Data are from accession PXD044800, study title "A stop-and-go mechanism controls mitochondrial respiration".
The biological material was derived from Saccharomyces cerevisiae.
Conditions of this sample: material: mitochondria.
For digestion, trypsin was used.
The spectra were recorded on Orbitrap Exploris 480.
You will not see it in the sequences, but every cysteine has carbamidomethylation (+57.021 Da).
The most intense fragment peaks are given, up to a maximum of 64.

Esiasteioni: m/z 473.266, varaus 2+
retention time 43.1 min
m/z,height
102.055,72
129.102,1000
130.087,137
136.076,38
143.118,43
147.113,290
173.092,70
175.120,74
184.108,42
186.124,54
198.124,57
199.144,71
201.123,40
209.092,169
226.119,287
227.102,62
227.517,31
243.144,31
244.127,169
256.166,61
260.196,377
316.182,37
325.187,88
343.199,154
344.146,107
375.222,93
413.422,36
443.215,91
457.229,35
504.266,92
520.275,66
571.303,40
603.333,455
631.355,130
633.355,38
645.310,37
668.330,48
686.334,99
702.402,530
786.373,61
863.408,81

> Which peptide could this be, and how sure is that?
DKVVEDLK (firm, 99%)

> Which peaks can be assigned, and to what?
- E immonium, 102.055
- y1-H2O, 129.102
- y1-NH3, 130.087
- y1, 147.113
- int(VV), 199.144
- b2-H2O, 226.119
- b2-NH3, 227.102
- b2, 244.127
- y2, 260.196
- b3-H2O, 325.187
- b3, 343.199
- int(VED), 344.146
- y3, 375.222
- int(VVED), 443.215
- int(VEDL), 457.229
- y4, 504.266
- b5, 571.303
- y5, 603.333
- b6-H2O, 668.330
- b6, 686.334
- y6, 702.402

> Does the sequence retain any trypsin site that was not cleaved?
n = 1; after K2.

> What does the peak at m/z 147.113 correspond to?
That's y1 at m/z 147.113, in other words the last residue (K), charge 1+.

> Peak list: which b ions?
b2, b3, b5 and b6.

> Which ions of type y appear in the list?
y1, y2, y3, y4, y5 and y6.